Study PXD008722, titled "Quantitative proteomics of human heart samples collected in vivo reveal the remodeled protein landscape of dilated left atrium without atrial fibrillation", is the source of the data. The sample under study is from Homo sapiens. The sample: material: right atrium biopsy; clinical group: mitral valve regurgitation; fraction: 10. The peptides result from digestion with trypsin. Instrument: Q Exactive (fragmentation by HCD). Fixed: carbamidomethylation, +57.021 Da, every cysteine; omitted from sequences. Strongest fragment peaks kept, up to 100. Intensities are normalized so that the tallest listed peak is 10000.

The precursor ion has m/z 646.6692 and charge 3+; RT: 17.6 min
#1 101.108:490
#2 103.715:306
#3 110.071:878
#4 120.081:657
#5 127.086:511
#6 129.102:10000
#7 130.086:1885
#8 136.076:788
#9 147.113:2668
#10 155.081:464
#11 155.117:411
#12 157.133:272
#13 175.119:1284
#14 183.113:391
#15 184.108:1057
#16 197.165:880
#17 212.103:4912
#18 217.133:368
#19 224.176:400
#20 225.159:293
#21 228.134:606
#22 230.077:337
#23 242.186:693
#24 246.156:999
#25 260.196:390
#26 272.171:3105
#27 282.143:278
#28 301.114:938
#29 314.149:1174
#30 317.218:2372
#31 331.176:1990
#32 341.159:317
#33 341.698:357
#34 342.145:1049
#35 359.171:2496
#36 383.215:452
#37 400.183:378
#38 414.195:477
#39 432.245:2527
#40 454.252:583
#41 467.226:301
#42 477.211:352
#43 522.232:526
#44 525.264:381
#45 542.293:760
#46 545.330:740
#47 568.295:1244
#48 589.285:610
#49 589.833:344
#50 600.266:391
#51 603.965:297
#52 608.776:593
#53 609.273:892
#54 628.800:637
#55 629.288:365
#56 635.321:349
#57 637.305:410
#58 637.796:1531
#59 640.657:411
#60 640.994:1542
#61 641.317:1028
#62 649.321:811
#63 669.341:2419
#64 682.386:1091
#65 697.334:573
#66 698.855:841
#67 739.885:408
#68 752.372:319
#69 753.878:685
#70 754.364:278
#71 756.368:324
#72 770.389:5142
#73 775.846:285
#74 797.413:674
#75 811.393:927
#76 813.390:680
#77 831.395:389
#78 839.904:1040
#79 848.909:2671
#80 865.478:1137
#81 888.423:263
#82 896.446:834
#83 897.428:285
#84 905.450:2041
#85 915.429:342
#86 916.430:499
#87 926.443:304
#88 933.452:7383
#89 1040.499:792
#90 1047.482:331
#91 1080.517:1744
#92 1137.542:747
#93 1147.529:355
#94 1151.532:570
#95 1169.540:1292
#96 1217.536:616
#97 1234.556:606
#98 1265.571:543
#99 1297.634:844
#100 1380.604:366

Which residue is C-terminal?
Residue: lysine (K).

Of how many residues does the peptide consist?
17 amino acid residues.

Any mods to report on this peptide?
Yes, namely deamidation on N14.

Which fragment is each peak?
101.108 [a1], 110.071 [imm. H], 129.102 [y1-H2O], 130.086 [y1-NH3], 147.113 [y1], 224.176 [b2-H2O], 225.159 [b2-NH3], 242.186 [b2], 260.196 [y2], 301.114 [int. AND], 317.218 [y3], 341.698 [y6++], 400.183 [int. ANDV], 414.195 [int. LAND], 432.245 [y4], 525.264 [b5-NH3], 542.293 [b5], 545.330 [y5], 640.657 [prec-H2O+++], 640.994 [prec-NH3+++], 649.321 [y11++], 682.386 [y6], 697.334 [b12++], 698.855 [y12++], 753.878 [b13++], 756.368 [y13++], 797.413 [y7], 811.393 [b14++], 813.390 [y14++], 831.395 [b15-NH3++], 839.904 [b15++], 848.909 [y15++], 896.446 [b16++], 905.450 [y16++], 1040.499 [y9], 1151.532 [y10-H2O], 1169.540 [y10], 1297.634 [y11]

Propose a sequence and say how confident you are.
  KLANDVKENEDHLN(+0.98)GLK (99%)

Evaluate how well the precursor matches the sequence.
The calculated m/z comes out at 646.6691, for an error of +0.2 ppm.

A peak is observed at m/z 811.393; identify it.
The identity of the m/z 811.393 peak is b14++: the first 14 residues (KLANDVKENEDHLN), charge 2+.

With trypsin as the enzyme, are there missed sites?
The enzyme failed to cut after K1 and K7, giving a count of 2.